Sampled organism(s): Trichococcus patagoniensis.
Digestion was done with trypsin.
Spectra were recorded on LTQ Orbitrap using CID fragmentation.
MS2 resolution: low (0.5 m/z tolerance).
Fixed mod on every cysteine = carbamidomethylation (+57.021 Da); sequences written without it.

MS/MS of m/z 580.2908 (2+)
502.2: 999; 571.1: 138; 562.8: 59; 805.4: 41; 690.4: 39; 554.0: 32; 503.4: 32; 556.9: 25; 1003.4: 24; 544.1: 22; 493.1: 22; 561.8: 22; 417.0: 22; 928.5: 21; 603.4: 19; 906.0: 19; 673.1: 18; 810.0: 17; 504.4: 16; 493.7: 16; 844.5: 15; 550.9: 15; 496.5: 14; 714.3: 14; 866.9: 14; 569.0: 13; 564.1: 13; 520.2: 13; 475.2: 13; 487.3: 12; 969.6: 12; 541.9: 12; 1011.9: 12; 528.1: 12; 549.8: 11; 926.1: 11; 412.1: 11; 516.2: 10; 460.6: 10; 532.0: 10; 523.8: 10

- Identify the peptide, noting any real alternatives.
  GVPTDSSVNQR
Certainty: firm, 99%
Runners-up: none in contention

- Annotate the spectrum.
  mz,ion
417.0,y3
690.4,y6
805.4,y7
1003.4,y9
502.2,y9(2+)
571.1,prec-H2O(2+)

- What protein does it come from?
  LPXTG-motif cell wall-anchored protein (C8U37_1026, A0A2T5IPZ5), residues 1063 to 1073.

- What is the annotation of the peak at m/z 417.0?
  m/z 417.0, ion y3, the last 3 residues (NQR), charge 1+.